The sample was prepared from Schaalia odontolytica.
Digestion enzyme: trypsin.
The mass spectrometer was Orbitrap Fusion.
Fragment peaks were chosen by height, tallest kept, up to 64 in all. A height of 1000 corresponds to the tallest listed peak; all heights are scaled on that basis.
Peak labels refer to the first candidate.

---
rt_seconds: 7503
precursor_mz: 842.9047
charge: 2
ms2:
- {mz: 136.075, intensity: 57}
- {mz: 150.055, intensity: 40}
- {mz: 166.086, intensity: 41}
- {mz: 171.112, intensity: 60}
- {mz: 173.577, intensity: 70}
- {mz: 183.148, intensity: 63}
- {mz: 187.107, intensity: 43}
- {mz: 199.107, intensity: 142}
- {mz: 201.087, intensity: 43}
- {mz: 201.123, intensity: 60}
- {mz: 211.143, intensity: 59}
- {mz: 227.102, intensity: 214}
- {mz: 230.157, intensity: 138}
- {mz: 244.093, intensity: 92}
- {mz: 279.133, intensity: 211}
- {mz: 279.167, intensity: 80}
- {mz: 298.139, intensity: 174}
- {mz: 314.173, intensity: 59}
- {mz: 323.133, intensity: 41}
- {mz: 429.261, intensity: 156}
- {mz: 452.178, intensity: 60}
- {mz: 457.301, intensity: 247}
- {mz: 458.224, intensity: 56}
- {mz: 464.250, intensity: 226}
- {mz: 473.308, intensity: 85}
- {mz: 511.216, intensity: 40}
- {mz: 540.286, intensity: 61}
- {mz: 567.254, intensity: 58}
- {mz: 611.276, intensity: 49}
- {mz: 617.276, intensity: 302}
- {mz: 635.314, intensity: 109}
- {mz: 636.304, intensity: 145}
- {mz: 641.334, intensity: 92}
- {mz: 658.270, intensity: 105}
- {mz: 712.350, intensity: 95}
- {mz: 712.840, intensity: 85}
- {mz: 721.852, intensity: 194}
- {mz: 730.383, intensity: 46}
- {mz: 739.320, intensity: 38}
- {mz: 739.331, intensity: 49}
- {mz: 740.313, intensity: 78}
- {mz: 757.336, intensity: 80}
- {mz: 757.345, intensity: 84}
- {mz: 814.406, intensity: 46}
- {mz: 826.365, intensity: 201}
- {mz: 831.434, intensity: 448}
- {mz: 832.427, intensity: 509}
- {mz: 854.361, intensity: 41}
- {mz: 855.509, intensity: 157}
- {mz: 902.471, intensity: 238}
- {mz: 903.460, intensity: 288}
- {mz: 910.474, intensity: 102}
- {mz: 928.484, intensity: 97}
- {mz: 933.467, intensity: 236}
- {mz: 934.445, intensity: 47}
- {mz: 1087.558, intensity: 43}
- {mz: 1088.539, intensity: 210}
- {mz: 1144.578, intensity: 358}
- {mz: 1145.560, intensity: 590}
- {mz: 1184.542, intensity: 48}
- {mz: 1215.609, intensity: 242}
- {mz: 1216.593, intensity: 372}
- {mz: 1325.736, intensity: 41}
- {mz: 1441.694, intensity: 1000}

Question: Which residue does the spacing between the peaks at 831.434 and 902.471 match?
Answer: A residue mass of 71.037, that of alanine (A), matches the observed gap of 71.037.

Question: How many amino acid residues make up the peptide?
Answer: It has 17 residues.

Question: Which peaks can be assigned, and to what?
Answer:
  464.25 y4
  635.31 y6 +GN
  831.43 y8 +PV
  902.47 y9 +A
  1087.56 y11 +GQ
  1144.58 y12 +G
  1215.61 y13 +A
  1441.69 y15 +PE
  244.09 b2 +EN
  854.36 b9
  814.41 y8-NH3
  712.35 y15-H2O++
  712.84 y15-NH3++
  323.13 b3-H2O
  452.18 b4-H2O
  826.37 a9
  298.14 int(PEA)
  136.08 imm Y

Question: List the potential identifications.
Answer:
* ENPEAGGQAPVGNGPYK - 99%

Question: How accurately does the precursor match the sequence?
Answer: The theoretical value, m/z 842.8999, yields a relative error of +5.7 ppm.